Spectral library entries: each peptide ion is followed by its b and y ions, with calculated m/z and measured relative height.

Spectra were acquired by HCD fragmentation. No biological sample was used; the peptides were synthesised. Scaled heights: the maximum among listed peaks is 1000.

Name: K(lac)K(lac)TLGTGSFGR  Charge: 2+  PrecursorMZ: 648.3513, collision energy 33
> 175.119;119 y1
> 232.140;22 y2
> 379.209;31 y3
> 401.239;226 b2
> 466.241;16 y4
> 502.287;195 b3
> 523.262;69 y5
> 615.371;12 b4
> 624.310;78 y6
> 672.393;5 b5
> 681.331;405 y7
> 794.416;292 y8
> 895.463;1000 y9
> 1095.579;190 y10

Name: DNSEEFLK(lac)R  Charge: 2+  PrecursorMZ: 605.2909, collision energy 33
> 175.119;409 y1
> 230.077;430 b2
> 317.109;96 b3
> 318.197;24 y4++
> 375.235;413 y2
> 446.152;29 b4
> 488.319;448 y3
> 575.194;18 b5
> 635.388;811 y4
> 764.430;1000 y5
> 893.473;501 y6
> 980.505;735 y7

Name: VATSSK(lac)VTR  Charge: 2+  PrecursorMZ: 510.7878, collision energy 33
> 171.113;432 b2
> 175.119;274 y1
> 375.235;152 y3
> 575.351;156 y4
> 662.383;542 y5
> 749.415;489 y6
> 850.463;1000 y7
> 921.500;442 y8

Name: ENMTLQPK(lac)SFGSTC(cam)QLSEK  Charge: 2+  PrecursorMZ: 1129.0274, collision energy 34
> 147.113;297 y1
> 244.093;1000 b2
> 363.187;456 y3
> 375.133;441 b3
> 476.181;446 b4
> 476.271;284 y4
> 1009.462;350 y9

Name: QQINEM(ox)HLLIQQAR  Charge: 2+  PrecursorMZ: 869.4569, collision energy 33
> 175.119;308 y1
> 246.156;167 y2
> 257.124;437 b2
> 370.208;97 b3
> 374.215;243 y3
> 484.251;69 b4
> 489.796;97 y8++
> 502.273;694 y4
> 563.313;36 y9++
> 613.294;42 b5
> 615.357;688 y5
> 618.824;46 b10++
> 684.856;117 y11++
> 728.441;1000 y6
> 741.398;221 y12++
> 841.525;760 y7
> 978.584;855 y8
> 1010.472;36 b8
> 1125.620;135 y9
> 1236.641;59 b10
> 1254.662;52 y10
> 1368.705;167 y11
> 1481.789;117 y12

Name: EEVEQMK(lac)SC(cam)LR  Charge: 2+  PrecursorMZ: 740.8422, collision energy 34
> 175.119;523 y1
> 259.092;1000 b2
> 288.203;207 y2
> 358.161;148 b3
> 1123.523;42 y8

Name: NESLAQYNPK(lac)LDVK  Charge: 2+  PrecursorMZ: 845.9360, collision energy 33
> 147.113;641 y1
> 244.093;1000 b2
> 246.181;182 y2
> 331.125;250 b3
> 361.208;140 y3
> 474.292;229 y4
> 515.246;198 b5
> 771.461;509 y6
> 885.504;304 y7
> 1048.567;358 y8
> 1176.626;265 y9
> 1247.663;347 y10

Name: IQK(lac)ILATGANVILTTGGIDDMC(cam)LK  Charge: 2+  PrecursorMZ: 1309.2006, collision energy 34
> 147.113;132 y1
> 242.150;230 b2
> 260.197;101 y2
> 442.266;1000 b3
> 555.350;222 b4

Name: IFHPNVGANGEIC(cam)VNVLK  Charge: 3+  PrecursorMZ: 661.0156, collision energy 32
> 147.113;727 y1
> 260.197;336 y2
> 305.161;27 b5++
> 359.265;78 y3
> 366.707;71 y6++
> 383.206;89 b7++
> 398.219;432 b3
> 418.724;48 b8++
> 423.249;154 y7++
> 473.308;232 y4
> 495.271;111 b4
> 504.257;113 b10++
> 568.778;62 b11++
> 572.377;408 y5
> 637.332;14 y12++
> 686.866;19 y13++
> 708.383;175 b6
> 732.407;1000 y6
> 754.869;12 b14++
> 765.404;186 b7
> 792.414;48 y15++
> 836.441;224 b8
> 845.491;415 y7
> 861.425;19 b16++
> 950.484;87 b9
> 974.534;83 y8
> 1007.506;251 b10
> 1031.555;84 y9
> 1136.548;325 b11
> 1409.663;12 b13

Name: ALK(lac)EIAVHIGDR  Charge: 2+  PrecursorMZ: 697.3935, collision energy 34
> 175.119;411 y1
> 185.128;204 b2
> 347.167;215 y3
> 385.245;532 b3
> 440.754;65 y8++
> 460.251;196 y4
> 514.287;306 b4
> 597.310;567 y5
> 605.333;253 y10++
> 610.338;103 b11++
> 627.371;55 b5
> 661.875;51 y11++
> 696.379;405 y6
> 767.416;1000 y7
> 797.477;44 b7
> 880.500;812 y8
> 934.536;68 b8
> 1009.543;922 y9
> 1047.620;64 b9
> 1209.659;358 y10

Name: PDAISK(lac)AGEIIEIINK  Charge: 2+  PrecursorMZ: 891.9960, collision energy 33
> 147.113;364 y1
> 284.124;465 b3
> 397.208;52 b4
> 471.232;240 b9++
> 484.240;54 b5
> 812.415;125 b8
> 941.457;1000 b9
> 1054.542;705 b10
> 1167.626;320 b11
> 1296.668;376 b12

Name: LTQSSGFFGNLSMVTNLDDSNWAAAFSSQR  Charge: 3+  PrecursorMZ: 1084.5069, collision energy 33
> 175.119;633 y1
> 215.139;169 b2
> 390.210;194 y3
> 430.230;194 b4
> 477.242;767 y4
> 624.310;519 y5
> 695.347;774 y6
> 766.384;706 y7
> 837.421;1000 y8
> 1023.501;504 y9
> 1224.576;207 y11
> 1454.630;625 y13

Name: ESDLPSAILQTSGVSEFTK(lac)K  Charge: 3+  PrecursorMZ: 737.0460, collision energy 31
> 147.113;565 y1
> 217.082;212 b2
> 332.109;1000 b3
> 347.229;580 y2
> 445.193;116 b4
> 448.277;246 y3
> 578.298;172 y10++
> 595.345;204 y4
> 629.278;73 b6
> 700.315;417 b7
> 724.388;226 y5
> 811.420;502 y6
> 813.399;501 b8
> 910.488;76 y7
> 926.483;103 b9
> 967.509;850 y8
> 1054.542;781 y9
> 1155.589;645 y10
> 1283.648;197 y11

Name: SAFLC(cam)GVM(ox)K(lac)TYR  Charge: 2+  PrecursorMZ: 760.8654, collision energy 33
> 159.076;277 b2
> 175.119;318 y1
> 306.145;1000 b3
> 338.182;146 y2
> 419.229;94 b4
> 439.230;160 y3
> 639.346;262 y4
> 681.831;37 y10++
> 786.381;324 y5
> 885.450;119 y6
> 942.471;833 y7